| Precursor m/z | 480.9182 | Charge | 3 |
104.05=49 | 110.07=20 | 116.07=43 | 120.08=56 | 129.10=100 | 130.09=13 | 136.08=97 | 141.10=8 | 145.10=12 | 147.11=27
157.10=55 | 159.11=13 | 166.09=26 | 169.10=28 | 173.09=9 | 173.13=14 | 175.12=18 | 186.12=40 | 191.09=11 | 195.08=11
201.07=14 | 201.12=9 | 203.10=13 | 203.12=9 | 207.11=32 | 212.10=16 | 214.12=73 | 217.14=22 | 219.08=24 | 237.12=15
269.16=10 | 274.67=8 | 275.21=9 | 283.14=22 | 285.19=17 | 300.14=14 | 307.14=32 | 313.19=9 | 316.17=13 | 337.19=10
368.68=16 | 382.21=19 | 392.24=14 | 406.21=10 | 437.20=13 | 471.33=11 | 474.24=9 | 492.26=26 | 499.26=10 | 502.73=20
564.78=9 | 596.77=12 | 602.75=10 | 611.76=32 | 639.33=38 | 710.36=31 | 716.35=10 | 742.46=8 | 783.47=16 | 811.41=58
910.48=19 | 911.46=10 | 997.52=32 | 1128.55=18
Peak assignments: 147.11 y1 | 307.14 y2 | 492.26 y3 | 639.33 y4 | 710.36 y5 | 811.41 y6 | 406.21 y6^2+ | 910.48 y7 | 997.52 y8 | 499.26 y8^2+ | 1128.55 y9 | 564.78 y9^2+ | 157.10 b2 | 214.12 b3 | 313.19 b4 | 130.09 y1-NH3 | 129.10 a2 | 186.12 a3 | 285.19 a4 | 145.10 int TA-CO | 173.09 int TA | 173.13 int VT-CO | 191.09 int MS-CO | 201.07 int MS-H2O | 201.12 int VT | 219.08 int MS | 104.05 M immonium | 120.08 F immonium
Matches: {"VGGVMSVTAFK(cam)C(cam)K": "90%"}
PTMs: carbamidomethylation on K11 and carbamidomethylation on C12
Protein match: Alpha-2-HS-glycoprotein 2 (ahsg2, A0A1S3R078)
Taxon: Salmo salar
Order not shown by the fragments: V1-G2

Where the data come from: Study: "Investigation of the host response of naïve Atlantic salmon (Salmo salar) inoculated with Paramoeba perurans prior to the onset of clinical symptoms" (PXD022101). Source species: Salmo salar. Sample conditions: material: blood serum. Proteins were subjected to digestion with trypsin. Precursors were fragmented using HCD; instrument: Q Exactive.